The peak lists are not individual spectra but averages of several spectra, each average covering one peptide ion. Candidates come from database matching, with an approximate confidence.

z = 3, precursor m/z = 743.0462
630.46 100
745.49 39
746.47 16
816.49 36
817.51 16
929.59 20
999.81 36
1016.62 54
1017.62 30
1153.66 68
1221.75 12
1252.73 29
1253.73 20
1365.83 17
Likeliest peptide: NDFGSIDILVHSLAN(+0.98)GPEVTK - very likely
Calculated monoisotopic mass: 2226.1168 Da; Backbone bonds with an ion: 9 of 20; Stretches of unproven order: N1-D2, F3-I8, G16-K21
Assigned peaks: 630.46 = y6; 745.49 = y7; 816.49 = y8; 929.59 = y9; 1016.62 = y10; 1153.66 = y11; 1252.73 = y12; 1365.83 = y13; 999.81 = y19²⁺; 746.47 = y7 M+1; 817.51 = y8 M+1; 1017.62 = y10 M+1; 1253.73 = y12 M+1

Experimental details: The sample comes from Zea mays. Tandem mass spectra were obtained by HCD. Fragment masses are of low resolution, good to about 0.5 m/z.